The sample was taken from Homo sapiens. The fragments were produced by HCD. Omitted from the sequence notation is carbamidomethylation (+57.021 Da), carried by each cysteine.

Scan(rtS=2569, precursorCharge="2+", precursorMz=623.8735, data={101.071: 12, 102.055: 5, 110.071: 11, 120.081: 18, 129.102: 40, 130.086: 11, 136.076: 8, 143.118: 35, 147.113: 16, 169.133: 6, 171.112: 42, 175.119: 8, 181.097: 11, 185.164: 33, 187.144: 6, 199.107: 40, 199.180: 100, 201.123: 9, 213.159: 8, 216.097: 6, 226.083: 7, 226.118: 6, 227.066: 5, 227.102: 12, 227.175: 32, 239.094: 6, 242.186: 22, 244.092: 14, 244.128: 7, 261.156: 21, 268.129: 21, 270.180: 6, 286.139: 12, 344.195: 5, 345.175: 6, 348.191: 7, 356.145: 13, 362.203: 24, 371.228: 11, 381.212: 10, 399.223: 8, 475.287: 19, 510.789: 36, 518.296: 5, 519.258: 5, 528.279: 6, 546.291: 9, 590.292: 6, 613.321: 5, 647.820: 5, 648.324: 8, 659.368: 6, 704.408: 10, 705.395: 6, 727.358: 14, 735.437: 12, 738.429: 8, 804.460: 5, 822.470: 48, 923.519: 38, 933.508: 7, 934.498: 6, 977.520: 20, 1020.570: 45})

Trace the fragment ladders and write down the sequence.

Precursor m/z 623.8735, charge 2+, neutral mass 1245.732 Da.

y series, read from the C-terminus, beginning at water plus a proton (19.018):
y1 147.113: +128.095 = K
y2 261.156: +114.043 = N
y3 362.203: +101.047 = T
y4 475.287: +113.084 = L/I
y6 735.437: +260.150 = tentatively F + L/I, order unknown
y7 822.470: +87.033 = S
y8 923.519: +101.049 = T
y9 1020.570: +97.051 = P
From the end of the y ladder to the whole peptide (MH+): 226.17 = perhaps L/I + L/I

Combined: {226.17}PTS{260.150}LTNK. These steps give only the mass of each gap. Any L could be I.

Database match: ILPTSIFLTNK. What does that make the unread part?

- IL: calculated 226.168, observed 226.17
- IF: calculated 260.152, observed 260.150
The whole peptide comes to 1245.733 Da, against 1245.732 measured.

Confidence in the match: 99%
Fragment matches:
199.18: a2
822.47: y7
1020.57: y9
171.11: internal-PT-CO
199.11: internal-PT
129.10: y1-H2O
923.52: y8
510.79: y9++
227.18: b2
362.20: y3
261.16: y2
268.13: internal-PTS-H2O
475.29: y4
120.08: Imm-F
147.11: y1
735.44: y6
286.14: internal-PTS
181.10: internal-PT-H2O
130.09: y1-NH3
201.12: internal-SI
546.29: internal-PTSIF
399.22: internal-LPTS
244.13: y2-NH3
348.19: internal-SIF
345.18: y3-NH3
216.10: internal-TN
804.46: y7-H2O
344.20: y3-H2O